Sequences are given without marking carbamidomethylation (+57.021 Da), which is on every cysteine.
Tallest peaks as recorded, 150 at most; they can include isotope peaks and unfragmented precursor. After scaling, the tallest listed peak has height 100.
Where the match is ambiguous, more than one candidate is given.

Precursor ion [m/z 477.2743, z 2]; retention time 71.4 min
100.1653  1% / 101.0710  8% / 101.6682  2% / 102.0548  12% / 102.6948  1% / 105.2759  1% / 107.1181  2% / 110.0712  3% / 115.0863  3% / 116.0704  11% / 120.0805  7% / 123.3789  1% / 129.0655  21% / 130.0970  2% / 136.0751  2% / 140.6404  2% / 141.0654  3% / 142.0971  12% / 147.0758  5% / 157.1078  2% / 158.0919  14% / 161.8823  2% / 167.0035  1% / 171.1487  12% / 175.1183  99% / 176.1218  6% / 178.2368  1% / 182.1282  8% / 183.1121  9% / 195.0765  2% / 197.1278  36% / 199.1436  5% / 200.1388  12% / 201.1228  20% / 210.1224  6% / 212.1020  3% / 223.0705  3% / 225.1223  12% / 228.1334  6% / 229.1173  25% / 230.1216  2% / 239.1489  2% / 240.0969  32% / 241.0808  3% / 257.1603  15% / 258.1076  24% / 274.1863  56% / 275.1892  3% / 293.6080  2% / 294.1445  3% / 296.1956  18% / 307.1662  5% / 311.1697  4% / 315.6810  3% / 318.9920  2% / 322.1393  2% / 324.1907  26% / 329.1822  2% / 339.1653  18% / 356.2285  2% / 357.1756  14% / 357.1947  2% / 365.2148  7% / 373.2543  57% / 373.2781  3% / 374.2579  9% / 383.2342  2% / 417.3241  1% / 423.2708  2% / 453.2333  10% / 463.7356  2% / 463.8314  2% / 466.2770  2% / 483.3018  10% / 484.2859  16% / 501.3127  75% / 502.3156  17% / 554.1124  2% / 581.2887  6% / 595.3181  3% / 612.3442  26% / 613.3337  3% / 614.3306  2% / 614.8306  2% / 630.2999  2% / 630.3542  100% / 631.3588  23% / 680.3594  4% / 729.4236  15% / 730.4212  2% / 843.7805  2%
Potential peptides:
  (-17.03)-QLVEQVVR: confident
PTMs: cyclisation to pyroglutamate on the N-terminus | Chemical formula: C42H72N12O13 | Calculated mass: 952.5342 Da | Backbone bonds with an ion: 6 of 7 | Neutral mass: 952.534 Da | Residues the ladder does not order: Q1-L2
Identified fragments:
* 101.0710 = imm(Q)
* 102.0548 = imm(E)
* 157.1078 = y1-H2O+
* 158.0919 = y1-NH3+
* 171.1487 = VV-CO internal
* 175.1183 = y1+
* 176.1218 = y1+ 13C
* 197.1278 = a2+
* 199.1436 = VV internal
* 200.1388 = QV-CO internal
* 201.1228 = VE-CO internal
* 225.1223 = b2+
* 228.1334 = QV internal
* 229.1173 = VE internal
* 230.1216 = VE internal 13C
* 240.0969 = EQ-H2O internal
* 257.1603 = y2-NH3+
* 258.1076 = EQ internal
* 274.1863 = y2+
* 275.1892 = y2+ 13C
* 296.1956 = a3+
* 307.1662 = b3-NH3+
* 315.6810 = y5++
* 324.1907 = b3+
* 339.1653 = VEQ-H2O internal
* 356.2285 = y3-NH3+
* 357.1756 = VEQ internal
* 365.2148 = y6++
* 373.2543 = y3+
* 374.2579 = y3+ 13C
* 453.2333 = b4+
* 483.3018 = y4-H2O+
* 484.2859 = y4-NH3+
* 501.3127 = y4+
* 502.3156 = y4+ 13C
* 581.2887 = b5+
* 612.3442 = y5-H2O+
* 613.3337 = y5-NH3+
* 630.3542 = y5+
* 631.3588 = y5+ 13C
* 680.3594 = b6+
* 729.4236 = y6+
* 730.4212 = y6+ 13C

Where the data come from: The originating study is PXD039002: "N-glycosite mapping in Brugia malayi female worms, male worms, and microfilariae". Source species: Brugia malayi. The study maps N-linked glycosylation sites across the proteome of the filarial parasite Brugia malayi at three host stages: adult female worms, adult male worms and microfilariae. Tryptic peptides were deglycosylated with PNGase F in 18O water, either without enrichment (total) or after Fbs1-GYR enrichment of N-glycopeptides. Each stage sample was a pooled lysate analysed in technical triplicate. The sample: material: whole worms; time: adult female; treatment: PNGase F deglycosylation in 18O water; extract: total tryptic peptides (no enrichment). The digestion used trypsin. Instrument = Q Exactive; fragmentation = HCD.